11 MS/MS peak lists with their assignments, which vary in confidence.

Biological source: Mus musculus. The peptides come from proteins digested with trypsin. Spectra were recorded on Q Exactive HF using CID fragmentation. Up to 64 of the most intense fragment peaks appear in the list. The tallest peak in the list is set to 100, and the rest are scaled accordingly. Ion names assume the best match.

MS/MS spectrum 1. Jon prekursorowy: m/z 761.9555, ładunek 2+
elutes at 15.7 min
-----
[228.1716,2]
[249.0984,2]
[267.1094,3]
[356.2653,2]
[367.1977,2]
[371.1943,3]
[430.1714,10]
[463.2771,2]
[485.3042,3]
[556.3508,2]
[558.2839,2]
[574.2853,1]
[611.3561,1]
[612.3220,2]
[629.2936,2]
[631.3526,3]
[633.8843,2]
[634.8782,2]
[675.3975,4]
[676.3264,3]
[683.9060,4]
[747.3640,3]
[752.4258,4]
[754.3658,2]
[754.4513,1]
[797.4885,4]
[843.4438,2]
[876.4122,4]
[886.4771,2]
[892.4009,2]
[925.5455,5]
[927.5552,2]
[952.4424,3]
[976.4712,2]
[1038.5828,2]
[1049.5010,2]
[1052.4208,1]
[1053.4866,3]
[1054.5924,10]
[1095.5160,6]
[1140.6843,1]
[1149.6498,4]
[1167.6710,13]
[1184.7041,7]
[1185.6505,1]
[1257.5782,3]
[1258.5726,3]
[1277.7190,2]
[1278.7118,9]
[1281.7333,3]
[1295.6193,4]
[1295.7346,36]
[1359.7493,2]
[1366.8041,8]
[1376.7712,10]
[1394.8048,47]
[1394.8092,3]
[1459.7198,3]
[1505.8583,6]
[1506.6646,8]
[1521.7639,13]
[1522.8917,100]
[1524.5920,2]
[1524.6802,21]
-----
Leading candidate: no confident match

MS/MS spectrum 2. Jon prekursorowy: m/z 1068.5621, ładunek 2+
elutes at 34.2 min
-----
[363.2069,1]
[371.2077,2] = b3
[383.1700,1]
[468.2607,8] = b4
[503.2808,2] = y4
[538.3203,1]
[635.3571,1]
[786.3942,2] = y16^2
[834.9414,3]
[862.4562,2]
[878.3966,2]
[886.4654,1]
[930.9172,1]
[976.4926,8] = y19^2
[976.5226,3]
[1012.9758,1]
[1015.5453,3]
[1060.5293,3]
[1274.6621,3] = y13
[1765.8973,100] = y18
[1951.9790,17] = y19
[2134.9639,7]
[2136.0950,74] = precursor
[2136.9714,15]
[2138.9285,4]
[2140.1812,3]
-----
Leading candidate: IAWPPPAELGGSGSALEE[Carbamidomethyl]GIK
How sure: unlikely
Next best: IAWPPPAELGGSGSALEEGIK[Carbamidomethyl] (unlikely)
The peaks do not settle the modification site.

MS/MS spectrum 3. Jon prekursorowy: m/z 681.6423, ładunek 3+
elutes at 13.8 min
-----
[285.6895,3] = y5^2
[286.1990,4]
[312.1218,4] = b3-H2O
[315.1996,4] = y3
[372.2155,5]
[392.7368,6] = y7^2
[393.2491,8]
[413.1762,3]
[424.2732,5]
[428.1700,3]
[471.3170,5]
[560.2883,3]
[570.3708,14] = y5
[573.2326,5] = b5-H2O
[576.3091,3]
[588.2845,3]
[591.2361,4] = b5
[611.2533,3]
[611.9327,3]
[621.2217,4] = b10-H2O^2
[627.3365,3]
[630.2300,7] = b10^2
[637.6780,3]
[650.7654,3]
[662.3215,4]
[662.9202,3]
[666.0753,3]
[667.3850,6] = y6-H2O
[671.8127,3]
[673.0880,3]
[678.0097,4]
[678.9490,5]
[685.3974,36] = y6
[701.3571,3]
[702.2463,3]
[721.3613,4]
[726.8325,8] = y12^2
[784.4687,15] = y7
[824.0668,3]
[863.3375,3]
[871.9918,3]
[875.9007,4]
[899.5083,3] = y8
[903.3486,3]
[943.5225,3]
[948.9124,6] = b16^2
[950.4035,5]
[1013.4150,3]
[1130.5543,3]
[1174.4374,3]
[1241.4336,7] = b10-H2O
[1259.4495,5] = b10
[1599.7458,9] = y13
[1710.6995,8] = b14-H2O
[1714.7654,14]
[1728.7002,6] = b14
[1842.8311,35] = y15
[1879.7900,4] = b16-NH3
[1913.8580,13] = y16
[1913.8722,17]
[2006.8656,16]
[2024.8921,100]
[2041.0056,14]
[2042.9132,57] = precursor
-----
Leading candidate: EAENFH[Carbamidomethyl]EDDDVDVRPAK
How sure: possible
Next best: EAENFHE[Carbamidomethyl]DDDVDVRPAK (unlikely); EAENFHEDD[Carbamidomethyl]DVDVRPAK (unlikely); EAENFHED[Carbamidomethyl]DDVDVRPAK (unlikely)
The peaks do not settle the modification site.

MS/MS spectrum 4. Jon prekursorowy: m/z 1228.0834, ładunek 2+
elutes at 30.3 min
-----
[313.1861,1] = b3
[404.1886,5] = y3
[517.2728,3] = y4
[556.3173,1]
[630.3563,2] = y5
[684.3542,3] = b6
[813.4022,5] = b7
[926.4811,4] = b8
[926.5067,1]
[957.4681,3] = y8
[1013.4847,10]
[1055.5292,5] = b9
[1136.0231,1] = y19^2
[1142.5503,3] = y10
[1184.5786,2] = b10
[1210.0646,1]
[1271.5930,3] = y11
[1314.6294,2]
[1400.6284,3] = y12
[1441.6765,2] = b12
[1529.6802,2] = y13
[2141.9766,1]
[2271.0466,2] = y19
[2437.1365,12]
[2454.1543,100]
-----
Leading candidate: IAQLEEELEEEQGN[Ammonia-loss]TELINDR
How sure: likely
Next best: none found

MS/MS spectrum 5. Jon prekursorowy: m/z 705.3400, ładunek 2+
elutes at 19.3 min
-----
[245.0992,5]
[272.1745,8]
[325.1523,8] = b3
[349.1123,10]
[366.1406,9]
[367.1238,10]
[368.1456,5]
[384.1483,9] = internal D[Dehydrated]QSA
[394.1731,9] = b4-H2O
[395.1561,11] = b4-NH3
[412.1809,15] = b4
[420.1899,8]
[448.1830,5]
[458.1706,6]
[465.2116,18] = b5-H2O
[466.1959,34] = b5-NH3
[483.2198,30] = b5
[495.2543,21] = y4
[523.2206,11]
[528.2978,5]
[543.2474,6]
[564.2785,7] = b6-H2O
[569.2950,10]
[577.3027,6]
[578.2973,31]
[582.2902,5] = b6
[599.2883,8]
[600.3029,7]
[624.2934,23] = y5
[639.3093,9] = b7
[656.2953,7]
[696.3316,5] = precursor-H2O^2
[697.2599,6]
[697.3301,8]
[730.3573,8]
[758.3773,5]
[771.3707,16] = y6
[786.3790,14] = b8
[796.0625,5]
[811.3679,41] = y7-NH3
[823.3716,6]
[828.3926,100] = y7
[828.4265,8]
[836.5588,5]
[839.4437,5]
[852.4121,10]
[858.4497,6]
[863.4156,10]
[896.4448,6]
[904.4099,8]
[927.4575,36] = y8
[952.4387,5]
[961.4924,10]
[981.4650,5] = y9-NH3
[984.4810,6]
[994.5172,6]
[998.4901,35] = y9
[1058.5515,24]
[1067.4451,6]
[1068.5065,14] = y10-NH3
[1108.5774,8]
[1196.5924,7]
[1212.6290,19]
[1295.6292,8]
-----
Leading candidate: VD[Dehydrated]QSAVGFEYQGK
How sure: likely
Next best: VDQS[Dehydrated]AVGFEYQGK (unlikely)
The peaks do not settle the modification site.

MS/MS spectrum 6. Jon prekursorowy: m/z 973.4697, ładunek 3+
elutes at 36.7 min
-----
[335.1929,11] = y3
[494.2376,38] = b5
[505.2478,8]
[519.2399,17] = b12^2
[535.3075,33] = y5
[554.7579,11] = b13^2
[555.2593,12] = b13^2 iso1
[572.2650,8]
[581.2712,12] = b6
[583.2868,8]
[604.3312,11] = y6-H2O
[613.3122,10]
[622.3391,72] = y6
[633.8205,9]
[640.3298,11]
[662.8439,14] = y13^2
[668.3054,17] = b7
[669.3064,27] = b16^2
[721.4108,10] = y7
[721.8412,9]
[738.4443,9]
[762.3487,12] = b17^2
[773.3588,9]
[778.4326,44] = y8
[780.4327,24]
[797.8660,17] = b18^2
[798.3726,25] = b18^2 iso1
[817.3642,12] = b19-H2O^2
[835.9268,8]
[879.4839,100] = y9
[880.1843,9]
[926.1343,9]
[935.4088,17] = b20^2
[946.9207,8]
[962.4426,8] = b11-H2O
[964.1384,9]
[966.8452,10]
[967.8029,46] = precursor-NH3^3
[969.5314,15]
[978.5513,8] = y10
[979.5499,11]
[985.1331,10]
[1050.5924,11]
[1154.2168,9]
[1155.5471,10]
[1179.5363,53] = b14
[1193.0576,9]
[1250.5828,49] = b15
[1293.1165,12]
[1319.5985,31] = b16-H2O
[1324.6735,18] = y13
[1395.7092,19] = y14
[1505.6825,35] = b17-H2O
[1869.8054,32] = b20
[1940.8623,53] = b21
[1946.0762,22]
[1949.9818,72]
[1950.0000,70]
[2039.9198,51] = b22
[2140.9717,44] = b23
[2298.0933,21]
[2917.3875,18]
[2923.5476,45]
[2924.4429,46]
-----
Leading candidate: DVHAASSPGTGGAAASWAGW[Dioxidation]AVTGVSSLTSK
How sure: probable
Next best: none found
Mods: dioxidation on W20 | Chemical formula: C125H192N36O45 | Mass error: +1.0 ppm | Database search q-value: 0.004 | Stretches of unproven order: D1-A5, P8-G12, G19-W20, S27-L28, T29-K31

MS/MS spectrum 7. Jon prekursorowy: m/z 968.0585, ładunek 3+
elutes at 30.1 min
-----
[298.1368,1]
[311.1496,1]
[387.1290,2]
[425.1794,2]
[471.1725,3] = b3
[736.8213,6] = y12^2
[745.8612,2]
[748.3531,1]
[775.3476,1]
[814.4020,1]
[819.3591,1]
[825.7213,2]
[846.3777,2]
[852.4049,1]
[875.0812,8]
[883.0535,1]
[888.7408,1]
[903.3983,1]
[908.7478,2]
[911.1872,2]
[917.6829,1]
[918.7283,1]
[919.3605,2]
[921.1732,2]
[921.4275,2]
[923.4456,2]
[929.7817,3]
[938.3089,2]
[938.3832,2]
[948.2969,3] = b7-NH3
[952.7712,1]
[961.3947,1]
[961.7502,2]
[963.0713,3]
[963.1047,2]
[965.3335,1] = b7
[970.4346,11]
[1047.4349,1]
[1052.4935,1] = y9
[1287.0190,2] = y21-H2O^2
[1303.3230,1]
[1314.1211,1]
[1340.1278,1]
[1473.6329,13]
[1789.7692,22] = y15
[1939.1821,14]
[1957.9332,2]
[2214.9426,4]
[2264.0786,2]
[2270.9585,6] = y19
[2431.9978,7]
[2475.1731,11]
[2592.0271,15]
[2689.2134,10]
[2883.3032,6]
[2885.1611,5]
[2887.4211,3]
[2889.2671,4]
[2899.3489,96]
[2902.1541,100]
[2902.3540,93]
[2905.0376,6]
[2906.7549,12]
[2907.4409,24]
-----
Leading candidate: YFC[Carbamidomethyl]C[Carbamidomethyl]GNYFPGYPC[Carbamidomethyl]YGTNFHGTYR as its M+1 isotope
How sure: possible
Next best: YFC[Carbamidomethyl]C[Carbamidomethyl]GN[Deamidated]YFPGYPC[Carbamidomethyl]YGTNFHGTYR (unlikely)
A deamidated peptide is hard to tell from a heavier isotope of the unmodified one.

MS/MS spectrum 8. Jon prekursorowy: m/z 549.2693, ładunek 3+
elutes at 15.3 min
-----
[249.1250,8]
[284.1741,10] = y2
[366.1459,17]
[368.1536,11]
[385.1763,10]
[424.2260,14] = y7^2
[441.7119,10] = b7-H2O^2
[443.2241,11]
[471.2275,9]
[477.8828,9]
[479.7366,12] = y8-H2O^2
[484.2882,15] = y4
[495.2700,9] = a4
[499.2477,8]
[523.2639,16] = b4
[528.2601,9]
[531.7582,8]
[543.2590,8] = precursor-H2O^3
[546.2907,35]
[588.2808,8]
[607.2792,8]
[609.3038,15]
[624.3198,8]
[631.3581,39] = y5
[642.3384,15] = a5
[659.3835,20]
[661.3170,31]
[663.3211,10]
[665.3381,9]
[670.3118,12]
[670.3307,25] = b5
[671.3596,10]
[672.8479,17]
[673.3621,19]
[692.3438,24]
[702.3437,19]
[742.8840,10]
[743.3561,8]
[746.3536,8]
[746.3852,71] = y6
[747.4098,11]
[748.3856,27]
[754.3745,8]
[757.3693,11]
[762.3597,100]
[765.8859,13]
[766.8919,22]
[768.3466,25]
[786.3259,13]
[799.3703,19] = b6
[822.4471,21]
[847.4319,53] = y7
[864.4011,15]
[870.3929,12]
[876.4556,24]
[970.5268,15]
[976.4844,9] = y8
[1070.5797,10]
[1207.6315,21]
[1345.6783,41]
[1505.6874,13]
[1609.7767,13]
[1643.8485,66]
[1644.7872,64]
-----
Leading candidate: KH[Carbamidomethyl]EAFETDFTVHK
How sure: possible
Next best: K[Carbamidomethyl]HEAFETDFTVHK (unlikely); KHE[Carbamidomethyl]AFETDFTVHK (unlikely)
The peaks do not settle the modification site.

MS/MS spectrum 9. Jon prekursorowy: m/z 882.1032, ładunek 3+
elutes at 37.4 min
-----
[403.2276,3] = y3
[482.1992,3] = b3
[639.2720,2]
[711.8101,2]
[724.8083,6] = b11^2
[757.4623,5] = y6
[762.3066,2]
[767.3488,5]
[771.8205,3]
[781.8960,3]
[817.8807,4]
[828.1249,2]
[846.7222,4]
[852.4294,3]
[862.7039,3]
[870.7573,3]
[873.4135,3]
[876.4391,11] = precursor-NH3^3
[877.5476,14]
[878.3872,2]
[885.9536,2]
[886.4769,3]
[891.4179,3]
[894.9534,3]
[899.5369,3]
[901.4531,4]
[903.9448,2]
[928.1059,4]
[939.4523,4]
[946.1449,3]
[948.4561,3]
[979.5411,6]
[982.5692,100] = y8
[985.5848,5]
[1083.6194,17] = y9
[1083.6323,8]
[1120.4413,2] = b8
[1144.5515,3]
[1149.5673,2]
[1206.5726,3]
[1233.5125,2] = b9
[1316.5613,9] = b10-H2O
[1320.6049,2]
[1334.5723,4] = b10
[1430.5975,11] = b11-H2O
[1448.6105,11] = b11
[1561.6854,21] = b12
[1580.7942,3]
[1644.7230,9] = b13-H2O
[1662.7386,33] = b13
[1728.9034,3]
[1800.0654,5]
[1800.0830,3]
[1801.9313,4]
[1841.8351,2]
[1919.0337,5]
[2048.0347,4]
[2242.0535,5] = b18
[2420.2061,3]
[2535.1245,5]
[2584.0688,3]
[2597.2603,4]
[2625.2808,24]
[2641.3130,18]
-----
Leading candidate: [Carbamidomethyl]-NFYNEHEEITNLTPQQLIDLR
How sure: unlikely
Next best: NFYNEH[Carbamidomethyl]EEITNLTPQQLIDLR (unlikely)
The peaks do not settle the modification site.

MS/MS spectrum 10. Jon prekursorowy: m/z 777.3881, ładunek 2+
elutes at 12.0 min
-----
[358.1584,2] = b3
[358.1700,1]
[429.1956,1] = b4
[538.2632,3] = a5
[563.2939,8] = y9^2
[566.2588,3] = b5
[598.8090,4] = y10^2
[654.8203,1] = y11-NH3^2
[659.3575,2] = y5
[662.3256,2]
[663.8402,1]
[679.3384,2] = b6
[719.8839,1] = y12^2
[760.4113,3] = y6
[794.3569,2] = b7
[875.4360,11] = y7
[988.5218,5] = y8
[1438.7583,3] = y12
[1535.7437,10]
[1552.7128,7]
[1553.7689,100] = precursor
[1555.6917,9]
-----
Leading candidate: DLEAHIDTANK[Carbamidomethyl]NR
How sure: likely
Next best: none found

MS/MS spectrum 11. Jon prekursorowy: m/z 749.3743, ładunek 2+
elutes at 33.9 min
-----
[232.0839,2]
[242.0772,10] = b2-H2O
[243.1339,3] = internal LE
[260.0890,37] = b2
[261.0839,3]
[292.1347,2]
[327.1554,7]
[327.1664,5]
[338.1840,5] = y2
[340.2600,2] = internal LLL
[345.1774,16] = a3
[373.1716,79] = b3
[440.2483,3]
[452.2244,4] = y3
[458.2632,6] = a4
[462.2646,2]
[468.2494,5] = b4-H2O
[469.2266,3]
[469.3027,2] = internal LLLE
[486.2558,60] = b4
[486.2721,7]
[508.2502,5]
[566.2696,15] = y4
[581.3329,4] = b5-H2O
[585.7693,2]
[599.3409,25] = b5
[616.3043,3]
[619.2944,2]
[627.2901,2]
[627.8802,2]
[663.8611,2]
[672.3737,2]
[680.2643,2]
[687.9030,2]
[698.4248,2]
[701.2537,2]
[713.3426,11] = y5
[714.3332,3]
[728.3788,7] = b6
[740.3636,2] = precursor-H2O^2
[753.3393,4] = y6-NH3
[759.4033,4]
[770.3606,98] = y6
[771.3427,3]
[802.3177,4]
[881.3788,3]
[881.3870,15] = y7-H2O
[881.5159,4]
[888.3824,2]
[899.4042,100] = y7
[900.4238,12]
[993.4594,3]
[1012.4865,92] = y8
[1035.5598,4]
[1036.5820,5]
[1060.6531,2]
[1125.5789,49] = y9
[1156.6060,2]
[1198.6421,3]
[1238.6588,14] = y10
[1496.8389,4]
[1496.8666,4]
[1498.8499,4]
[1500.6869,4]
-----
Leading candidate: [Carbamidomethyl]-SDLLLEGFNNYR
How sure: likely
Next best: SD[Carbamidomethyl]LLLEGFNNYR (unlikely)
The peaks do not settle the modification site.